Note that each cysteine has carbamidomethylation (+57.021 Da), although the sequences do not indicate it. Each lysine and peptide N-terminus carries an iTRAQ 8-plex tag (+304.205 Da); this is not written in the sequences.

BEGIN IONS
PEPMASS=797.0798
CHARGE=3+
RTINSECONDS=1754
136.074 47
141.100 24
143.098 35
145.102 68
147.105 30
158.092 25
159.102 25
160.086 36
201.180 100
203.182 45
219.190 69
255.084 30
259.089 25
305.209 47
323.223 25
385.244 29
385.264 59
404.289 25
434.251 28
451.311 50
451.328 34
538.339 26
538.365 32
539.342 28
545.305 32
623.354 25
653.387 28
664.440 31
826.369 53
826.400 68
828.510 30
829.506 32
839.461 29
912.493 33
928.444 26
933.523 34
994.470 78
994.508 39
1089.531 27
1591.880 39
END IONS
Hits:
* AGYDDPAIVTGLGTMDGK, about even
Neutral mass: 2388.218 Da
Fragment annotation:
451.311	y1
912.493	y6
826.400	b5
994.470	b7
1089.531	b8-H2O
136.074	imm(Y)

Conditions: This one is from Arachis hypogaea. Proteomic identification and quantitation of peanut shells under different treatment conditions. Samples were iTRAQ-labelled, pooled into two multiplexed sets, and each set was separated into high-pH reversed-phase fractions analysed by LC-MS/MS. Conditions of this sample: run type: fraction series; material: shell; extract: high-pH reversed-phase peptide fraction; itraq channels: mixed treatment conditions. enzyme=trypsin. Run on TripleTOF 5600.